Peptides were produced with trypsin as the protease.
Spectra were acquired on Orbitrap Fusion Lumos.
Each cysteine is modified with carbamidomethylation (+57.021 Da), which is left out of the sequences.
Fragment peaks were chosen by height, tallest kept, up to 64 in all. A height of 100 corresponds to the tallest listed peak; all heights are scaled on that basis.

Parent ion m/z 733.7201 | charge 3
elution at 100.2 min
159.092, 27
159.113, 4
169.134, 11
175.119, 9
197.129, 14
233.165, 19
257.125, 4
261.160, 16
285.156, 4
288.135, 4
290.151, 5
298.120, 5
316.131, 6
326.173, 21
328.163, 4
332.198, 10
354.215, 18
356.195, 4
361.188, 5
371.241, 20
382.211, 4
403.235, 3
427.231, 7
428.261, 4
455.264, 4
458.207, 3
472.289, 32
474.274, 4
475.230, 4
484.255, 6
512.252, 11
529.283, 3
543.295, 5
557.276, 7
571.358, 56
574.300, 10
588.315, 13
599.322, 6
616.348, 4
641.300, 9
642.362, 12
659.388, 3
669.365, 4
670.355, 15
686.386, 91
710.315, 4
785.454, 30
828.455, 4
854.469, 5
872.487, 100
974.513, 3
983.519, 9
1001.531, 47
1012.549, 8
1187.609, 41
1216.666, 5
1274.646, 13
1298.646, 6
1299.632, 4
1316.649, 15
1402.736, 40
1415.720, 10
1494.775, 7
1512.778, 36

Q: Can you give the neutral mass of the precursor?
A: Applying (m/z − 1.00728) × 3 yields 2198.138 Da.

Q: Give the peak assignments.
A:
175.119 y(1) +R
371.241 y(3) +PV
472.289 y(4) +T
571.358 y(5) +V
686.386 y(6) +D
785.454 y(7) +V
872.487 y(8) +S
1001.531 y(9) +E
1187.609 y(10) +W
1316.649 y(11) +E
1415.720 y(12) +V
1512.778 y(13) +P
261.160 b(2) +IF
332.198 b(3) +A
403.235 b(4) +A
474.274 b(5) +A
588.315 b(6) +N
1012.549 b(10)
354.215 y(3)-NH3
455.264 y(4)-NH3
854.469 y(8)-H2O
983.519 y(9)-H2O
1298.646 y(11)-H2O
1299.632 y(11)-NH3
1494.775 y(13)-H2O
670.355 b(7)-NH3
233.165 a(2)
169.134 int. VP-CO
197.129 int. VP
257.125 int. AAN
285.156 int. ANV
288.135 int. EW-CO
290.151 int. FAA
298.120 int. EW-H2O
316.131 int. EW
326.173 int. PVE
328.163 int. AAAN
356.195 int. AANV
361.188 int. FAAA
382.211 int. ANVP
512.252 int. PVEW
159.092 imm(W)

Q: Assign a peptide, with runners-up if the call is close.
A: IFAAANVPVEWESVDVTPVR (very high)

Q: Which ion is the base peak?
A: That's y(8) at m/z 872.487, in other words the last 8 residues (SVDVTPVR), charge 1+.

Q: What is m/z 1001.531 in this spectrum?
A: m/z 1001.531 is assigned as y(9), that is, the last 9 residues (ESVDVTPVR), charge 1+.